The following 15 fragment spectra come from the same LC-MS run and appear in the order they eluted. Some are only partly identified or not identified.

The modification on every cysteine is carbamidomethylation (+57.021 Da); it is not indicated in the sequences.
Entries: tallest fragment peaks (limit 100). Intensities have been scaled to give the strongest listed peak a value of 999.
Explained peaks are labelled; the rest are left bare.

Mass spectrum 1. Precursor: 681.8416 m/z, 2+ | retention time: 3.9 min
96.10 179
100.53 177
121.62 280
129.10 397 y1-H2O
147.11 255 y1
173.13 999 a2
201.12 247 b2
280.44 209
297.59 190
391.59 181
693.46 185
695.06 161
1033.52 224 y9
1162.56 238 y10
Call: SIETEKQEEAAK [fairly high]
PTMs: none | Elemental formula: C56H95N15O24 | Monoisotopic mass: 1361.6674 Da | Bond coverage: 3 of 11 | Source protein: Proteasome subunit alpha type (ASPBRDRAFT_26327, A0A1L9UVM6)

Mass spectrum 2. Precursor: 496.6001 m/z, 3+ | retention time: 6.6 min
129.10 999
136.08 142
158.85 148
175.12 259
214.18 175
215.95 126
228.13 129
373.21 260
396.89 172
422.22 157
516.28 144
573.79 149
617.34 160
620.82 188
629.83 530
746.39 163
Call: unknown

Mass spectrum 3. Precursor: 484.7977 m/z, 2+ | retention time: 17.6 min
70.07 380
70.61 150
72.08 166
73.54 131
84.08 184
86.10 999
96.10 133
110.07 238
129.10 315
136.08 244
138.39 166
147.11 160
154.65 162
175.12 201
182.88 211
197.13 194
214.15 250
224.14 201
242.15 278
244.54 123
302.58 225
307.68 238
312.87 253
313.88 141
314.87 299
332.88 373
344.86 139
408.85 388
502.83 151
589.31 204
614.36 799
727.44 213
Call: no reliable match

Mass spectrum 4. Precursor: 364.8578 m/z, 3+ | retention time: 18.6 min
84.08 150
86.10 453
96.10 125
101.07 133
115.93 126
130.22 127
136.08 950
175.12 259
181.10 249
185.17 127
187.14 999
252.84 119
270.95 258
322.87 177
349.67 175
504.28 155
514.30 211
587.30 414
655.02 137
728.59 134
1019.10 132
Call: no confident match

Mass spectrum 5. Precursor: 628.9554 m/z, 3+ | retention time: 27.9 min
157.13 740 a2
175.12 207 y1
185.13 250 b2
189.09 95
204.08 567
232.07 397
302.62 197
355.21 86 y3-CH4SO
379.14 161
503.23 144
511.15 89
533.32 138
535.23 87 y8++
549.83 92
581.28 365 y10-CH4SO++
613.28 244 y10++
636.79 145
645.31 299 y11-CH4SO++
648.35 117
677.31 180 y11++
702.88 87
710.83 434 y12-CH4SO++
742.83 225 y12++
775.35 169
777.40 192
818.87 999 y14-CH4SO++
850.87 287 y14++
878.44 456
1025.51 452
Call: ALSEMQGVYCGNRPM[Oxidation]R [fairly high]
PTMs: oxidation on M15 | Elemental formula: C76H125N25O25S3 | Monoisotopic mass: 1883.8441 Da | Bond coverage: 6 of 15 | Source protein: RRM domain-containing protein (ASPBRDRAFT_137633, A0A1L9U4K3)

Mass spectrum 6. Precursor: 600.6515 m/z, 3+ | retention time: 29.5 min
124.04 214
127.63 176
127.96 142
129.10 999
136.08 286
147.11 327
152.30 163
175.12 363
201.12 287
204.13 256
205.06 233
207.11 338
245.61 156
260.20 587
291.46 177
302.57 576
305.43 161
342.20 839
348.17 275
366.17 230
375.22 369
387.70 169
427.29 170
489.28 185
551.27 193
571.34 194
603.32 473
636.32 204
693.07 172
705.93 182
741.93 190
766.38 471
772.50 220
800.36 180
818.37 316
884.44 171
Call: unknown

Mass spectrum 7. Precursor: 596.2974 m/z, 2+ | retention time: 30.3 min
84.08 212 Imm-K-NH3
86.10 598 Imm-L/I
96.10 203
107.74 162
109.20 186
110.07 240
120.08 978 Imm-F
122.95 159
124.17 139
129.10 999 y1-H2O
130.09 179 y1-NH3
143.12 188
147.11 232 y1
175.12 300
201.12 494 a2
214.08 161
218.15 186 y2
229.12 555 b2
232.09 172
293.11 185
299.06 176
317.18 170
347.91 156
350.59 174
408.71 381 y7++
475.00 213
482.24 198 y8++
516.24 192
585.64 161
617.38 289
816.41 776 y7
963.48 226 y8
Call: DLFPEEDKAK [medium]

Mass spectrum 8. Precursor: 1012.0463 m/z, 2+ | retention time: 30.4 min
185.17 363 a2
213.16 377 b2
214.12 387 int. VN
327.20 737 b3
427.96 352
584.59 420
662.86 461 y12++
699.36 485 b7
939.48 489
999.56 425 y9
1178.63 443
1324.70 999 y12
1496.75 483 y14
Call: IVNVTGDPIDERGPVKADK [fairly high]
PTMs: none | Elemental formula: C87H147N25O30 | Monoisotopic mass: 2022.0746 Da | Bond coverage: 5 of 18 | Source protein: ATP synthase subunit beta (ASPBRDRAFT_228390, A0A1L9UZR1)

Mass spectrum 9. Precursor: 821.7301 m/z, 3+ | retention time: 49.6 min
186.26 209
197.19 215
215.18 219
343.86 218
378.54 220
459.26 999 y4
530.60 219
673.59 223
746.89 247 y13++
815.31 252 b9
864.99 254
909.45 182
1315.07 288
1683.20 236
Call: DGSASNDPAGVEQIQLHAVDPNTK [low]

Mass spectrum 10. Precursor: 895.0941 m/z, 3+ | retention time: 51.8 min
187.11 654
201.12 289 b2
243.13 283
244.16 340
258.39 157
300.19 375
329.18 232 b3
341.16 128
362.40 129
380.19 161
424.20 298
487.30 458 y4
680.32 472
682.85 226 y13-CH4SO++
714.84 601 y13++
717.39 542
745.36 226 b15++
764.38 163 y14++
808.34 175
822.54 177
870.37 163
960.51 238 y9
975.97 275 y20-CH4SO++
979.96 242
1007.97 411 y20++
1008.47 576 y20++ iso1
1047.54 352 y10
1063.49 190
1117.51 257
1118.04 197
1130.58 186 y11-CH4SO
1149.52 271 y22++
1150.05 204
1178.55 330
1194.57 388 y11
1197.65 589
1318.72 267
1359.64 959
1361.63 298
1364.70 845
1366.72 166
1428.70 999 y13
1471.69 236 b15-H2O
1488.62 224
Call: TVQGPWGGGNAMVPHM[Oxidation]SGTSIDAQIR [fairly high]
PTMs: oxidation on M16 | Elemental formula: C113H179N35O37S2 | Monoisotopic mass: 2682.2643 Da | Bond coverage: 10 of 25 | Source protein: Formate dehydrogenase (ASPBRDRAFT_132104, A0A1L9UBY3)

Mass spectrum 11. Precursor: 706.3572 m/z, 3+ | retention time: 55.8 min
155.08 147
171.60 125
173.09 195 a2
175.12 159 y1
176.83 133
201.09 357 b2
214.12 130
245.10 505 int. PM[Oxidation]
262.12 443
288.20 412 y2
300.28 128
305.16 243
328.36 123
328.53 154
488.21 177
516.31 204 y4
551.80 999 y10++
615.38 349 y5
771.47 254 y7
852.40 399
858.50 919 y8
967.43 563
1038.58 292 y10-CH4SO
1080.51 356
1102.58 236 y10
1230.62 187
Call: AELGDSSQVGAPM[Oxidation]SGVVVEIR [fairly high]
PTMs: oxidation on M13 | Elemental formula: C88H149N25O33S | Monoisotopic mass: 2116.0470 Da | Bond coverage: 8 of 20 | Source protein: Pyruvate carboxylase (ASPBRDRAFT_127560, A0A1L9UI34)

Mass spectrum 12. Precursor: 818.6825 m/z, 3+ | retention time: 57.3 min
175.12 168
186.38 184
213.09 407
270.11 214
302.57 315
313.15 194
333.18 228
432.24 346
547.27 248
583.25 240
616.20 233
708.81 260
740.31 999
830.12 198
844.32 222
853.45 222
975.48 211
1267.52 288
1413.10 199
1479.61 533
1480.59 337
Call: no confident match

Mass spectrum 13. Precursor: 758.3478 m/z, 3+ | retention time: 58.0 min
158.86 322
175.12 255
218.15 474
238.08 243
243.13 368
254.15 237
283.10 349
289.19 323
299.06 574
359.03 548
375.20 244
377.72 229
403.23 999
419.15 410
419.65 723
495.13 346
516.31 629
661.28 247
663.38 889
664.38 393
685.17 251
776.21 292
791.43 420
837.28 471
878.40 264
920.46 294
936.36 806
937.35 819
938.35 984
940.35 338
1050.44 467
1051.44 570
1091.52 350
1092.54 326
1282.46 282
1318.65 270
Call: unidentified

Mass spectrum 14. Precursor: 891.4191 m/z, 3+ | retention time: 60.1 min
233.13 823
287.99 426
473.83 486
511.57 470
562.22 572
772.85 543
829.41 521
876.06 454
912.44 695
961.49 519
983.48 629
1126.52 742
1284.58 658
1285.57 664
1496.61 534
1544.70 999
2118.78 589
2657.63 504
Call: unassigned

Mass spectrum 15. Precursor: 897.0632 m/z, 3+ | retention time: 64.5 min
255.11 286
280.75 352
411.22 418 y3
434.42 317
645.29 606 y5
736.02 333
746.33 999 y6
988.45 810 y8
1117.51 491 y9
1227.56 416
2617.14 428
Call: STQGWAHEESLSQMEEITSM[Oxidation]YTK [low]

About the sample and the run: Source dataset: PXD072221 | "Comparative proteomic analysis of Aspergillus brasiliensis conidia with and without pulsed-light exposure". The sample under study is from Aspergillus brasiliensis CBS 101740. Shotgun proteomics compared Aspergillus brasiliensis conidia exposed to a high-fluence pulsed-light treatment (xenon lamp) with untreated conidia, to assess molecular alterations such as oxidative damage. Four biological replicates per condition, label-free. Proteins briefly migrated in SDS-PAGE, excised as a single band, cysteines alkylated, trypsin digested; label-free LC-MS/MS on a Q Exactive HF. Recorded for this sample: strain: CBS 101740; material: conidia; treatment: pulsed light; dose: 1.24 J/cm2. The protease used was trypsin. MS/MS acquired on Q Exactive HF.